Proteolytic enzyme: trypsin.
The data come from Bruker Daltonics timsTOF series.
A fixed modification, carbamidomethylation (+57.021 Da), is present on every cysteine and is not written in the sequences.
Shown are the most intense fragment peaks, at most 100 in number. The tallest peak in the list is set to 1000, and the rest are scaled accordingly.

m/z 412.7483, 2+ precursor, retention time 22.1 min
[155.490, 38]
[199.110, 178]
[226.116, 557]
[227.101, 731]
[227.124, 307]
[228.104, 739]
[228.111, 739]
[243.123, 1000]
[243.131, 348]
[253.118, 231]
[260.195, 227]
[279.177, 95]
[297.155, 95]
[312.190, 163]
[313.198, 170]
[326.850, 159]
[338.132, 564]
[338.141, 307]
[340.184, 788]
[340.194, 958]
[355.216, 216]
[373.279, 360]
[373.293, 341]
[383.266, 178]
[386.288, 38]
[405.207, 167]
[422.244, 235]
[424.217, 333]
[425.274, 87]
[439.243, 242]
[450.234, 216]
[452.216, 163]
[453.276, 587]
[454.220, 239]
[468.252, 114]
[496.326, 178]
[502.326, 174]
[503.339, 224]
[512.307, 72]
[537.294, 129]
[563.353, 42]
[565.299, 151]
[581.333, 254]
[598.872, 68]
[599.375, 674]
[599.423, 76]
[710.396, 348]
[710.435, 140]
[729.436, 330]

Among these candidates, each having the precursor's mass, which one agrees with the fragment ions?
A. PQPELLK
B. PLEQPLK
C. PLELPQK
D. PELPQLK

PQPELLK, choice A.

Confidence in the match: 0.95
Fragment annotation: 260.195: y2, 373.279: y3, 502.326: y4, 599.375: y5, 226.116: b2, 452.216: b4, 565.299: b5, 710.396: y6-17, 355.216: y6-18^2+, 424.217: a4